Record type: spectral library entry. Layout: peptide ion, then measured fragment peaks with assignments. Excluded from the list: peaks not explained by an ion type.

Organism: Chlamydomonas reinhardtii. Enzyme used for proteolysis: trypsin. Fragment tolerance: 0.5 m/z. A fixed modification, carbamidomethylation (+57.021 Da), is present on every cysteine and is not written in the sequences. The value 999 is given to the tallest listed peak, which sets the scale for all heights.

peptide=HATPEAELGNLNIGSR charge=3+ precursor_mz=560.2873
262.18=125 = y2
319.21=517 = y3
368.86=232 = b7(2+)
387.43=95 = y7(2+)
415.91=288 = y8(2+)
425.30=999 = b8(2+)
432.27=223 = y4
453.73=502 = b9(2+)
472.39=306 = y9(2+)
510.92=213 = b10(2+)
536.33=162 = b5
546.31=640 = y5
547.32=220 = y5 isotope
554.48=227 = precursor-H2O(3+)
567.49=273 = b11(2+)
624.64=148 = b12(2+)
659.37=195 = y6
681.04=833 = b13(2+)
709.51=415 = b14(2+)
736.36=588 = b7
737.31=330 = b7 isotope
753.21=191 = b15(2+)
773.51=261 = y7
830.52=527 = y8
831.48=318 = y8 isotope
How sure: 0.99

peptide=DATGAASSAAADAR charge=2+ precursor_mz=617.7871
246.04=256 = y2
288.07=82 = b3
361.17=303 = y3
398.21=269 = b5-H2O
416.12=340 = b5
432.15=370 = y4
433.00=98 = y4 isotope
469.11=168 = b6-H2O
487.14=439 = b6
488.08=99 = b6 isotope
503.27=532 = y5
504.28=88 = y5 isotope
524.83=594 = y12(2+)
556.28=174 = y6-H2O or b7-H2O
574.26=674 = y6 or b7
609.23=999 = precursor-H2O(2+)
643.23=124 = b8-H2O
661.23=545 = y7 or b8
714.29=221 = b9-H2O
732.32=217 = b9
748.33=811 = y8
749.32=262 = y8 isotope
785.26=87 = b10-H2O
803.38=228 = b10
804.45=113 = b10 isotope
819.44=754 = y9
820.35=283 = y9 isotope
874.37=198 = b11
875.38=94 = b11 isotope
890.27=78 = y10
947.43=251 = y11
948.48=103 = y11 isotope
989.39=146 = b12
How sure: 0.99

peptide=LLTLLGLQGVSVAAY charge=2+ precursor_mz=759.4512
324.08=104 = y3
510.22=300 = y5
554.28=151 = b5
666.39=225 = y7
667.44=108 = y7 isotope
724.47=999 = b7
725.28=169 = b7 isotope
750.53=292 = precursor-H2O(2+)
794.40=295 = y8
852.57=262 = b8
964.52=275 = y10
965.56=109 = y10 isotope
990.64=105 = b10-H2O
1008.57=727 = b10
1009.57=322 = b10 isotope
1077.61=185 = y11
1176.65=159 = b12-H2O
1190.65=99 = y12
1194.76=130 = b12
1265.77=288 = b13
1266.78=214 = b13 isotope
1336.84=165 = b14
1337.72=88 = b14 isotope
How sure: 0.99